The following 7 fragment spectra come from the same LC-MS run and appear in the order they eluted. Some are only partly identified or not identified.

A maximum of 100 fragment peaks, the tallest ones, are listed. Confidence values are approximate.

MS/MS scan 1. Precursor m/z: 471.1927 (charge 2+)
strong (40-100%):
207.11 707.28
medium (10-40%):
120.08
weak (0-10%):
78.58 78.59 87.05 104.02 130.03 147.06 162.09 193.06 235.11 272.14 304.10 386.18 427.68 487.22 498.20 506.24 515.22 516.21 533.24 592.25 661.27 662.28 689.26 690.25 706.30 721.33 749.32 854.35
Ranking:
  SFN[+0.9840]RNEC[+71.0371]	85%
  something unlisted	15%
Peak assignments: Imm-N 87.05, Imm-F 120.08, y1 193.06, a2 207.11, b2 235.11, internal-N[+0.9840]R 272.14, y2-H2O 304.10, internal-N[+0.9840]RN 386.18, y6^2+ 427.68, b4 506.24, internal-N[+0.9840]RNE 515.22, y4 592.25, y5-H2O 689.26, y5-NH3 690.25, y5 707.28, a6 721.33, b6 749.32, y6 854.35

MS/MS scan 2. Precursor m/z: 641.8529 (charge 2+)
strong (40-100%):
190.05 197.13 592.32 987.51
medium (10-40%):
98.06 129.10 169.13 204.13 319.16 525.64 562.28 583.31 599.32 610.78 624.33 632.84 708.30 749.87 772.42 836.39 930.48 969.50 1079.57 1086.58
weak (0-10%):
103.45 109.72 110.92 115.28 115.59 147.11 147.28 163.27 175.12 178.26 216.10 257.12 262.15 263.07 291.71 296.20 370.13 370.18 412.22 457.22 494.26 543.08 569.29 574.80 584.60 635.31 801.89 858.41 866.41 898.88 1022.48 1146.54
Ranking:
  VPVGGTPIKDN(deam)GK	99%
Mods: deamidation on N11
Precursor error: -1.3 ppm
Share of listed intensity explained: 58%
Peak assignments: y1-H2O 129.10, y1 147.11, a2 169.13, b2 197.13, y2 204.13, internal-GGT 216.10, b3 296.20, y3 319.16, y10^2+ 494.26, y5 562.28, internal-PIKDN(deam) 569.29, y12-H2O^2+ 583.31, y12^2+ 592.32, prec-H2O^2+ 632.84, y7 772.42, y9 930.48, y10-H2O 969.50, y10 987.51, b11 1079.57, y11 1086.58

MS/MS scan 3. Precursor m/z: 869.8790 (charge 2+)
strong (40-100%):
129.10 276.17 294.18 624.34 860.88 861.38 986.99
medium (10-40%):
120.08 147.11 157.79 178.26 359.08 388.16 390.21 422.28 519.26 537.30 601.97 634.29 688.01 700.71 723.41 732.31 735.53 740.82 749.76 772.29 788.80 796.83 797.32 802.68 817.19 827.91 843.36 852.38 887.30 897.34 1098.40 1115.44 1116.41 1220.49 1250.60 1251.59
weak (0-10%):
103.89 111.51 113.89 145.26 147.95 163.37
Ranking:
  FKNEDNDEVSDKFK and an aluminium ion in place of three protons (+23.958 Da), position not fixed by the fragments	90%
Peak assignments: Imm-F 120.08, y1-H2O 129.10, y1 147.11, b2 276.17, y2 294.18, b3 390.21, y3 422.28, b4 519.26, y4 537.30, y5 624.34, b5 634.29, y6 723.41, y12^2+ 732.31, b13^2+ 796.83, prec-H2O^2+ 860.88, prec-NH3^2+ 861.38, b7 887.30, b9-NH3 1098.40, b9 1115.44, y10 1220.49

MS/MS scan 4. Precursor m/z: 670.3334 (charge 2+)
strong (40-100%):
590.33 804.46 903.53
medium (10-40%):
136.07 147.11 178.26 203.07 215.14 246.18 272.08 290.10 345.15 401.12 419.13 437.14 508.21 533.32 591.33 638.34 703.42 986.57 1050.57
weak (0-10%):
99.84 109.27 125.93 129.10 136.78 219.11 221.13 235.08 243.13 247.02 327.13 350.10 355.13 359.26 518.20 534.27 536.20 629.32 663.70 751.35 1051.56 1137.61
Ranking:
  SN[+0.9840]SM[+15.9949]VTLGC[+71.0371]LVK	90%
Peak assignments: y1-H2O 129.10, y1 147.11, b2 203.07, internal-SM[+15.9949] 235.08, y2 246.18, b3-H2O 272.08, b3 290.10, internal-N[+0.9840]SM[+15.9949] 350.10, y3 359.26, b4-H2O 419.13, b4 437.14, a5 508.21, b5-H2O 518.20, y4 533.32, b5 536.20, y5 590.33, prec-CH4SO^2+ 638.34, y6 703.42, y7 804.46, y8 903.53, y9-CH4SO 986.57, y9 1050.57, y10 1137.61

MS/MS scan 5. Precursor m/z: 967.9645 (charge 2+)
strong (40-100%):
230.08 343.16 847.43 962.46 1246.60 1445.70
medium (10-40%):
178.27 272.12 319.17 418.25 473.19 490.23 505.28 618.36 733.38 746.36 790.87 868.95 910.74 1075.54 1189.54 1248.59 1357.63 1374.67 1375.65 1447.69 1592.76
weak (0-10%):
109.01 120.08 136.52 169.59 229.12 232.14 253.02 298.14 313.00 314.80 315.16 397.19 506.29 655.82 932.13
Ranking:
  DNLFAQGNIDNDLSVSGR	99%
Mods: none
Precursor error: +0.8 ppm
Share of listed intensity explained: 75%
Cleavage: one end was not made by the enzyme
Peak assignments: Imm-F 120.08, internal-ID 229.12, b2 230.08, y2 232.14, a3 315.16, y3 319.17, b3 343.16, y4 418.25, b4 490.23, y5 505.28, y6 618.36, y7 733.38, b7 746.36, y8 847.43, y9 962.46, y10 1075.54, y12 1246.60, y13-NH3 1357.63, y13 1374.67, y14 1445.70, y15 1592.76

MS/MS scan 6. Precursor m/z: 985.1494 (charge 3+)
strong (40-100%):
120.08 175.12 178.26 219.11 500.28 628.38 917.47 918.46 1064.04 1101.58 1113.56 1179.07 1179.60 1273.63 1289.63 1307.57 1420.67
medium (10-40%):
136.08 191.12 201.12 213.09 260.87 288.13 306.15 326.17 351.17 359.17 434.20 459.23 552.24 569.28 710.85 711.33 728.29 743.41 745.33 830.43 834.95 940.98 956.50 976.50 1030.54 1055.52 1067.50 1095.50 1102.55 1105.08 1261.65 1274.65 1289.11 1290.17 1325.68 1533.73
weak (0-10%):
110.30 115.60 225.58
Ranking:
  FASAGYMVFVPDILFGDAISSDKPIDR and a sodium ion in place of a proton (+21.982 Da), position not fixed by the fragments	90%
Peak assignments: Imm-F 120.08, Imm-Y 136.08, y1 175.12, a2 191.12, internal-IS 201.12, b2 219.11, b3-H2O 288.13, b3 306.15, internal-PID 326.17, b4-H2O 359.17, b5 434.20, y8^2+ 459.23, y4 500.28, y5 628.38, y13^2+ 710.85, y6 743.41, y7 830.43, y8 917.47, y17^2+ 940.98, y9 1030.54, b10-H2O 1055.52, y19^2+ 1064.04, y10 1101.58, y20-NH3^2+ 1105.08, y20^2+ 1113.56, y12 1273.63, b12 1307.57, b13 1420.67, b14 1533.73

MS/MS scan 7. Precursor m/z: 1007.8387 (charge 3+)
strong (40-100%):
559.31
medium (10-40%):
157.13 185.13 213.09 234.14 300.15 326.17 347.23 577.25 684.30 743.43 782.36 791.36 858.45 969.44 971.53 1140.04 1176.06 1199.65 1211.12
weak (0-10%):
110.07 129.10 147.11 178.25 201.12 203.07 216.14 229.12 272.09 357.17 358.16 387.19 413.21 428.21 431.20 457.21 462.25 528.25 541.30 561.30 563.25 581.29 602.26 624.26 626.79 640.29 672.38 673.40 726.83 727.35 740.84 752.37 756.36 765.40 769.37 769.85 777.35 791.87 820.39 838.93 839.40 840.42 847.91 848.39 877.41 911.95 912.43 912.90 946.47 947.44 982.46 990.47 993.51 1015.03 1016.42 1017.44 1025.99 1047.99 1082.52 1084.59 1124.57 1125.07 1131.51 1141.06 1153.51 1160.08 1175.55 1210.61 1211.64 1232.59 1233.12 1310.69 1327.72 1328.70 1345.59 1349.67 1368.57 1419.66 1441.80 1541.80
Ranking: no peptide assigned

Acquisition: Yeast (Saccharomyces cerevisiae) strains expressing HA-tagged Tom40 or a Tom40-18 variant were compared with a pdr5-deletion strain carrying the empty p426-ADH vector, four replicates each. The design likely probes proteins associated with the mitochondrial outer membrane translocase Tom40. Peptides were generated by digestion with trypsin. Dissociation method: HCD.